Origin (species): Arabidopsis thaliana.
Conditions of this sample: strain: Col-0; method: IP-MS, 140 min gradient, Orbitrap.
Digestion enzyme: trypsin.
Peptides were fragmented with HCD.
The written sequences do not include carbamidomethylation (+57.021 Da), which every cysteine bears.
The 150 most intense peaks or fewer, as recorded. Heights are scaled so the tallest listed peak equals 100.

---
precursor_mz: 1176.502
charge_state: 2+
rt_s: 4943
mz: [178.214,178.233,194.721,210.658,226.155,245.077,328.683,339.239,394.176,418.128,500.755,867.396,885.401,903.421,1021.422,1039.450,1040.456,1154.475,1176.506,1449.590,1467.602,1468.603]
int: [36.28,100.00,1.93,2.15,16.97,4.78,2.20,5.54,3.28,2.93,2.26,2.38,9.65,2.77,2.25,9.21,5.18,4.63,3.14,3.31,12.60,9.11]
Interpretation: [Acetyl]-MEDEPKLPTDDGPTFNESCK
Estimated probability: 0.90
Modifications: acetylation on the N-terminus
Monoisotopic mass: 2350.9933 Da
Share of listed intensity explained: 21%
Protein match: Ubinuclein-2 (UBN2, F4I700)
Position in protein: 1-20
What each peak is: 339.239: int PKL; 394.176: y3; 418.128: b3; 867.396: b7-H2O; 885.401: b7; 903.421: y16(2+); 1039.450: y9; 1040.456: y9 iso1; 1154.475: y10; 1176.506: parent(2+); 1449.590: y13-H2O